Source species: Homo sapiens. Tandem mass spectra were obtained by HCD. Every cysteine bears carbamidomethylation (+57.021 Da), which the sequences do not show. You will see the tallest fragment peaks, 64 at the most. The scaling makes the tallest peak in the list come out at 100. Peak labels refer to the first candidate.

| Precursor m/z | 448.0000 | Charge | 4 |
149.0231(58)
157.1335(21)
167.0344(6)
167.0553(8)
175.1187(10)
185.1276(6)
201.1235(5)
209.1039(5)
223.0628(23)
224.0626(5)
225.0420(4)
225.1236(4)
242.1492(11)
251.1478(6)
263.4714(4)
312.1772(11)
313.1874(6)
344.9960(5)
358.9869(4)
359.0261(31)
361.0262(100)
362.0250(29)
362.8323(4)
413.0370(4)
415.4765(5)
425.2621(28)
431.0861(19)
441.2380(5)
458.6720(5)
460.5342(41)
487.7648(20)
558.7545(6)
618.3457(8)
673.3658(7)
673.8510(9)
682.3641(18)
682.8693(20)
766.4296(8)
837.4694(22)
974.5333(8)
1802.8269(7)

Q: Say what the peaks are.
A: y1 +R (175.12), y2 +H (312.18), y3 +I (425.26), y6 +NQV (766.43), y7 +A (837.47), y8 +H (974.53), y8^2 (487.76), y11^2 +EFL (682.36), b2 +LQ (242.15), b3 +A (313.19), b12^2 (682.87), y11-18^2 (673.37), b2-17 (225.12)

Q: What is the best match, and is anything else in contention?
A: LQALEFLHANQVIHR (99%)

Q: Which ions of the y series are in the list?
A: y1, y2, y3, y6, y7, y8 and y11.

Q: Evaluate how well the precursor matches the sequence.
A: Error -4.8 ppm vs. calculated m/z 448.0021.